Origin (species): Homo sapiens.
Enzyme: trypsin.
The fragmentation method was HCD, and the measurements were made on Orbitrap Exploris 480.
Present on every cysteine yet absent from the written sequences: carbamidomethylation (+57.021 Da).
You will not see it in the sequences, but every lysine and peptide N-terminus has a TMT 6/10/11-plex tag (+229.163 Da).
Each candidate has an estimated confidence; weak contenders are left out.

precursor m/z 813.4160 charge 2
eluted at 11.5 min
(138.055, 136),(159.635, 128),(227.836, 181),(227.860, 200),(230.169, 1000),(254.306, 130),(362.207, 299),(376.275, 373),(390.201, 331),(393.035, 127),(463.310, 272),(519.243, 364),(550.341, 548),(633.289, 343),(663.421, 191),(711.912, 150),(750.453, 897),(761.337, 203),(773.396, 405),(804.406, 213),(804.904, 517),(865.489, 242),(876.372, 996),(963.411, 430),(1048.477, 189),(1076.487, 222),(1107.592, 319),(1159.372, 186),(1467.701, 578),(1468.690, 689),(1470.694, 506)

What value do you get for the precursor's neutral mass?
Subtract 1.00728 from the m/z and multiply the result by 2: 1624.817 Da.

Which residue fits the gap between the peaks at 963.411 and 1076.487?
The observed gap, 113.076, agrees with the residue mass of leucine or isoleucine (L/I), 113.084.

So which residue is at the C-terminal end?
That is lysine (K).

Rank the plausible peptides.
CENQDSISSK
Reliability: secure, 99%

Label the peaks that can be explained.
cleaved tag (230.169); a1 (362.207); y1 (376.275); b1 (390.201); y2 (463.310); b2 (519.243); y3 (550.341); b3 (633.289); y4 (663.421); y5 (750.453); b4 (761.337); p-H2O 2+ (804.406); p-NH3 2+ (804.904); y6 (865.489); b5 (876.372); b6 (963.411); b7 (1076.487); y8 (1107.592)

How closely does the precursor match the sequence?
m/z (calc) = 813.4139; error = +2.6 ppm.